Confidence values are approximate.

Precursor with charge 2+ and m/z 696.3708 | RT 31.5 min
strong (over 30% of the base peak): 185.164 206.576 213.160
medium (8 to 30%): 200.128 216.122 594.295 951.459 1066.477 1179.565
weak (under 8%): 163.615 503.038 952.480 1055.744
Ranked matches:
1. IVIDGSNVSGFQR, fairly high, 90%
Modifications: none | Formula: C60H98N18O20 | Error: +4.7 ppm | Cleavages seen: 4 of 12 | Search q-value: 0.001 | Source protein: Glutamyl-tRNA(Gln) amidotransferase subunit E (gatE, Q8U0W9) | Protein positions: 121-133 | Measured neutral mass: 1390.727 Da
Annotated peaks: 185.164 a2, 213.160 b2, 594.295 y5, 951.459 y9, 1066.477 y10, 1179.565 y11

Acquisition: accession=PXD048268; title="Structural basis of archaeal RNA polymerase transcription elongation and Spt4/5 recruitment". The biological material was derived from Pyrococcus furiosus. Experimental condition: strain: HisOnly; material: His-tag affinity eluate from cell lysate; genotype: plasmid expressing 6xHis-tag only; treatment: pulldown bait: His-tag only (control); time: 12 hours growth; medium: half-strength SME with yeast extract, peptone, pyruvate; setting: 95 °C, anaerobic. The sample was digested using trypsin. Instrument used: Q Exactive HF.